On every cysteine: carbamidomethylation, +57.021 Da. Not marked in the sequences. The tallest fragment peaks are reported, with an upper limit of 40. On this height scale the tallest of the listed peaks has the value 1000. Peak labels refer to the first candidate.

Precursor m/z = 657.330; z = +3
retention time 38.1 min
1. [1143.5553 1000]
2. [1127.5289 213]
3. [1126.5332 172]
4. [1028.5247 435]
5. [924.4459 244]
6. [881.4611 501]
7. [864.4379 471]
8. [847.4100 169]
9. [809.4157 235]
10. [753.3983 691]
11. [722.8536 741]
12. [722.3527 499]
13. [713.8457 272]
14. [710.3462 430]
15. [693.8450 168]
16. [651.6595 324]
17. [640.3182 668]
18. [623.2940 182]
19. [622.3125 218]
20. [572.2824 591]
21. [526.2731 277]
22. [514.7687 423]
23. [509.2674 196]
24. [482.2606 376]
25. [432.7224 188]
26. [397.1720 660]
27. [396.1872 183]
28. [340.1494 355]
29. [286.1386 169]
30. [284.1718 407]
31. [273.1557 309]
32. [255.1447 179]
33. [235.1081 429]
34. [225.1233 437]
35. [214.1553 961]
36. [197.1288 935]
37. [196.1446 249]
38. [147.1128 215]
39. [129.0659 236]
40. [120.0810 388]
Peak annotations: 147.1128 y1 +K, 284.1718 y2 +H, 526.2731 y4 +NQ, 640.3182 y5 +N, 753.3983 y6 +L, 881.4611 y7 +Q, 1028.5247 y8 +F, 514.7687 y8(2+), 1143.5553 y9 +N(deam), 572.2824 y9(2+), 693.8450 y12(2+) +SGV, 722.3527 y13(2+) +G, 623.2940 y5-NH3, 864.4379 y7-NH3, 432.7224 y7-NH3(2+), 1126.5332 y9-NH3, 713.8457 y13-NH3(2+), 225.1233 b2-NH3, 340.1494 b3-NH3, 396.1872 b4-H2O, 397.1720 b4-NH3, 509.2674 b5-H2O, 710.3462 b8-H2O, 809.4157 b9-H2O, 924.4459 b10-H2O, 214.1553 a2, 651.6595 precursor-NH3(3+), 286.1386 internal IDG, 120.0810 immonium F, 722.8536 y13(2+)+i, 1127.5289 y9-NH3+i
Peptide: QIDGIGSGVN(deam)FQLNNQHK
Probability correct: 0.99
Modifications: deamidation on N10; Formula: C84H132N26O29; Matched intensity: 80%; Taxon: Homo sapiens; Precursor neutral mass: 1968.968 Da

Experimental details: Species sampled: Homo sapiens. Protease used: trypsin. Spectra were acquired by HCD fragmentation.